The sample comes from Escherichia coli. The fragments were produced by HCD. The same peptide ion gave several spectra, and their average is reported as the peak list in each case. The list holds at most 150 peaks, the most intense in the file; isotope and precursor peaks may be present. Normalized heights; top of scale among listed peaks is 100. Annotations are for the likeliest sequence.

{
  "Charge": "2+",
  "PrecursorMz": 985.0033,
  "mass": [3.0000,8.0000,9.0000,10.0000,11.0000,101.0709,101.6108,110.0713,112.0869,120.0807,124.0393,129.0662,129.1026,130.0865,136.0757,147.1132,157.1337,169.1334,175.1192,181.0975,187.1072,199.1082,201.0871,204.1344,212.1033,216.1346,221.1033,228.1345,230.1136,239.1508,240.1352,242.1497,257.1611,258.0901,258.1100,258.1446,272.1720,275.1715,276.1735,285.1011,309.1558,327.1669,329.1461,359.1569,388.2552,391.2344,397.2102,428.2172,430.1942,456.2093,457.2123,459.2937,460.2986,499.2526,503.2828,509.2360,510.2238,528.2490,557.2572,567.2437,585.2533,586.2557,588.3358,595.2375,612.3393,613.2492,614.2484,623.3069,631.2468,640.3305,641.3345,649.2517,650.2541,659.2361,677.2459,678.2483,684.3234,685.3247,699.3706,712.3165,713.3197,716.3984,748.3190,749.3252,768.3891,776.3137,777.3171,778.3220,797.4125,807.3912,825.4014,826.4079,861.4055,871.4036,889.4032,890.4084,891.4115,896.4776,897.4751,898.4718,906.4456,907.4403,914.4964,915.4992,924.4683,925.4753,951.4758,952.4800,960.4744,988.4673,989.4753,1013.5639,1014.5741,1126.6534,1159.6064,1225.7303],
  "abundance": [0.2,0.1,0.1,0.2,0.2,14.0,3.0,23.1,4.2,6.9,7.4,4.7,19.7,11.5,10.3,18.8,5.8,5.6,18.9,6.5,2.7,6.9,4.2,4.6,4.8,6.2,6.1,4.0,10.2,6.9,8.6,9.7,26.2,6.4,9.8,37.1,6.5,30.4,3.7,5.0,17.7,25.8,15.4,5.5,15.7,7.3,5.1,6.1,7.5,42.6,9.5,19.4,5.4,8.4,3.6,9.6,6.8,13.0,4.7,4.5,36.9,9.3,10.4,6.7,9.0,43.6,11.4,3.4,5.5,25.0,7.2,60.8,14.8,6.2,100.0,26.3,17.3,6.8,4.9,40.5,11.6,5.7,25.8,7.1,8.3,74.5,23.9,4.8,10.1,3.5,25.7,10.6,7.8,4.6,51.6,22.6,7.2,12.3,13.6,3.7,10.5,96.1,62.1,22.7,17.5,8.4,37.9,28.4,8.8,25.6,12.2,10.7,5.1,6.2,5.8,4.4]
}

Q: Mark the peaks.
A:
mz,ion
101.0709,immonium Q
110.0713,immonium H
129.1026,y1-H2O
130.0865,y1-NH3
147.1132,y1
257.1611,y2-H2O
258.1446,y2-NH3
275.1715,y2
276.1735,y2 13C
309.1558,PTQ-H2O internal
327.1669,PTQ internal
329.1461,QEA internal
359.1569,TQE internal
388.2552,y3
430.1942,TQEA internal
456.2093,PTQE internal
457.2123,PTQE internal 13C
459.2937,y4
460.2986,y4 13C
588.3358,y5
640.3305,PTQEAI internal
641.3345,PTQEAI internal 13C
699.3706,y6-NH3
716.3984,y6
896.4776,y8-H2O
897.4751,y8-NH3
898.4718,y8-NH3 13C
914.4964,y8
915.4992,y8 13C
1013.5639,y9
1014.5741,y9 13C
1126.6534,y10
1225.7303,y11

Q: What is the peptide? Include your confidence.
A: C[Carbamidomethyl]GHM[Oxidation]GGKVLVPTQEAIQK [0.99]

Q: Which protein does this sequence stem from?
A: Isocitrate lyase (aceA, P0A9G6), residues 195 to 212.

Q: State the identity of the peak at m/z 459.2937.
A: The ion y4 gives the peak at m/z 459.2937; it corresponds to the last 4 residues (AIQK), charge 1+.